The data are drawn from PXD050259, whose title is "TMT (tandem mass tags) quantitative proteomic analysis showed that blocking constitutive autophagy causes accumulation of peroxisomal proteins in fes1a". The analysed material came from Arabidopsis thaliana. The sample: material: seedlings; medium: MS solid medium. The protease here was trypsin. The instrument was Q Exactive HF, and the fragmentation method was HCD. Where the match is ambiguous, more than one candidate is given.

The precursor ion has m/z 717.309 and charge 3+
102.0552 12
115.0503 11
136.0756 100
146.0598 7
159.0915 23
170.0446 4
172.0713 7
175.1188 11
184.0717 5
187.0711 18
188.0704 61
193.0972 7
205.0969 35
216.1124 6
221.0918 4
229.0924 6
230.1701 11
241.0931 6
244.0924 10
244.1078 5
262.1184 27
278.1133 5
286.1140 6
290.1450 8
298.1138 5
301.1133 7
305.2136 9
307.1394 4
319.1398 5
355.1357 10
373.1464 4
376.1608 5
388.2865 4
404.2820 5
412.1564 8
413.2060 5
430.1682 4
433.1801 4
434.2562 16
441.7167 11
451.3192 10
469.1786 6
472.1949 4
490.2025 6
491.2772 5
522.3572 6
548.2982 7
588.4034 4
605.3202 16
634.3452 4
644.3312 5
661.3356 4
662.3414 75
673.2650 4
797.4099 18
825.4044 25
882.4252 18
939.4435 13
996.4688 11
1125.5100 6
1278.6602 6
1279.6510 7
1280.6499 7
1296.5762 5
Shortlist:
- (+304.21)-EGGGGYGGGEGGGYGGSGGGGGW - near certain
Modifications: a TMTpro tag on the N-terminus
Elemental formula: C84[13C]7H125N25[15N]2O34
Calculated mass: 2148.9058 Da
Intensity explained: 69%
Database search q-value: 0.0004
Precursor neutral mass: 2148.905 Da
Identified fragments:
102.0552 12 Imm-E
115.0503 11 int. GG
136.0756 100 Imm-Y
146.0598 7 ?
159.0915 23 Imm-W
170.0446 4 ?
172.0713 7 int. GGG
175.1188 11 ?
184.0717 5 ?
187.0711 18 int. GE
188.0704 61 ?
193.0972 7 int. GY-CO
205.0969 35 y1
216.1124 6 ?
221.0918 4 int. GY
229.0924 6 int. GGGG
230.1701 11 ?
241.0931 6 ?
244.0924 10 int. GGE
244.1078 5 y2-H2O
262.1184 27 y2
278.1133 5 int. GGY
286.1140 6 ?
290.1450 8 ?
298.1138 5 ?
301.1133 7 int. GGGE
305.2136 9 tag ion
307.1394 4 ?
319.1398 5 y3
355.1357 10 ?
373.1464 4 ?
376.1608 5 y4
388.2865 4 ?
404.2820 5 ?
412.1564 8 ?
413.2060 5 ?
430.1682 4 ?
433.1801 4 y5
434.2562 16 b1
441.7167 11 ?
451.3192 10 ?
469.1786 6 ?
472.1949 4 ?
490.2025 6 y6
491.2772 5 b2
522.3572 6 ?
548.2982 7 b3
588.4034 4 ?
605.3202 16 b4
634.3452 4 a5
644.3312 5 b5-H2O
661.3356 4 ?
662.3414 75 b5
673.2650 4 y9-H2O
797.4099 18 a6
825.4044 25 b6
882.4252 18 b7
939.4435 13 b8
996.4688 11 b9
1125.5100 6 b10
1278.6602 6 ?
1279.6510 7 ?
1280.6499 7 ?
1296.5762 5 b13